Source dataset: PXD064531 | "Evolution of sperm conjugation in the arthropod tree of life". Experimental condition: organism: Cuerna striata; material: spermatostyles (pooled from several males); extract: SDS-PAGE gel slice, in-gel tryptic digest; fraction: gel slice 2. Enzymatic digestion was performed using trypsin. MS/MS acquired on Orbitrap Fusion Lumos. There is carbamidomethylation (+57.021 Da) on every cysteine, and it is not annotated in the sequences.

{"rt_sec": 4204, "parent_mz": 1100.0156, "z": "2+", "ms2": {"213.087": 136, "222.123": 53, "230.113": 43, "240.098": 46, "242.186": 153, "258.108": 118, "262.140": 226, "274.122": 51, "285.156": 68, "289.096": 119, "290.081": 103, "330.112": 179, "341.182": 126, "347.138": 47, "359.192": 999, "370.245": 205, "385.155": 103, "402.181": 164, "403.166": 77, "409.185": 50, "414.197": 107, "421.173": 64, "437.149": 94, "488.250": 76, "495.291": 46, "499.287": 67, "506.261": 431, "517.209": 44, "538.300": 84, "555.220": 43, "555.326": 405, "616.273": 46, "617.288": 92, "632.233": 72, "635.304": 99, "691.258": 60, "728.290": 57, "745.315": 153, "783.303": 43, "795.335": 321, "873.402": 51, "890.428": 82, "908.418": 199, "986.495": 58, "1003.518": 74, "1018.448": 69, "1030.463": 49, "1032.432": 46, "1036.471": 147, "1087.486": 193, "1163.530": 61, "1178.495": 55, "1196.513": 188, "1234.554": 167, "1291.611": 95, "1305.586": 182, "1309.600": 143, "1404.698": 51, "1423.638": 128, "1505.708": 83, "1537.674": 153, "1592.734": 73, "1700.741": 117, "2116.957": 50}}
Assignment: LKQEYNNLCQLCEFPDK
Confidence: 0.99
Calculated mass: 2198.0136 Da; Explained intensity: 68%; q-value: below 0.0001; Order taken from the database: L1-K2, D16-K17
Peak assignments: {"262.140": "y2", "359.192": "y3", "506.261": "y4", "635.304": "y5", "795.335": "y6", "908.418": "y7", "1036.471": "y8", "1196.513": "y9", "1309.600": "y10", "1423.638": "y11", "1537.674": "y12", "1700.741": "y13", "242.186": "b2", "370.245": "b3", "499.287": "b4", "890.428": "b7", "1003.518": "b8", "1291.611": "b10", "1404.698": "b11", "341.182": "y3-H2O", "488.250": "y4-H2O", "617.288": "y5-H2O", "1178.495": "y9-H2O", "873.402": "b7-NH3", "986.495": "b8-NH3", "213.087": "int PD", "230.113": "int QE-CO", "240.098": "int QE-H2O", "258.108": "int QE", "274.122": "int LC", "289.096": "int CQ", "290.081": "int CE", "385.155": "int LCE-H2O", "402.181": "int LCQ", "403.166": "int LCE", "421.173": "int QEY", "437.149": "int CEF"}